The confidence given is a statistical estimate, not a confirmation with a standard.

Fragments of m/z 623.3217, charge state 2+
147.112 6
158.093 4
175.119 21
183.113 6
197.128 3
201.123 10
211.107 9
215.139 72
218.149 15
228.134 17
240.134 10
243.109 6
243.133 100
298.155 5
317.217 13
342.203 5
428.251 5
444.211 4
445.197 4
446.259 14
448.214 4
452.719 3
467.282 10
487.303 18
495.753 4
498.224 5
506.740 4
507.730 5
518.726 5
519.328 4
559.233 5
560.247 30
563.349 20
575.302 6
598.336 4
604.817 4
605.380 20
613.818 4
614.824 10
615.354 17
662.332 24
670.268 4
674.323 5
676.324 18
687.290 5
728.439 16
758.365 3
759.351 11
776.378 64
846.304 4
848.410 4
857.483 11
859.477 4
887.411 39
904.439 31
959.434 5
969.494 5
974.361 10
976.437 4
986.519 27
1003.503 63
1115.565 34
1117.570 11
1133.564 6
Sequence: LEVQNSEEVAK (confidence 0.99)
PTMs: none; Chemical formula: C52H88N14O21; Theoretical neutral mass: 1244.6248 Da; Error: +3.2 ppm; Backbone bonds with an ion: 9 of 10; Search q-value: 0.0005; Precursor neutral mass: 1244.629 Da; Order not shown by the fragments: L1-E2
Fragment assignments:
147.112  y1
201.123  y2-NH3
215.139  a2
218.149  y2
228.134  internal-VQ
243.109  internal-QN
243.133  b2
317.217  y3
342.203  b3
428.251  y4-H2O
444.211  y8-NH3 2+
446.259  y4
452.719  y8 2+
575.302  y5
662.332  y6
758.365  y7-H2O
759.351  y7-NH3
776.378  y7
887.411  y8-NH3
904.439  y8
1003.503  y9

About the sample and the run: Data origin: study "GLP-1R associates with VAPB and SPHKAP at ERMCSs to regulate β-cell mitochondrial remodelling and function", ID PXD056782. The sample was sourced from Rattus norvegicus. Sample details: material: beta cell line (insulinoma cells); extract: anti-FLAG co-immunoprecipitate, on-bead tryptic digest. Cleaved with trypsin. Data were collected with HCD fragmentation on Q Exactive.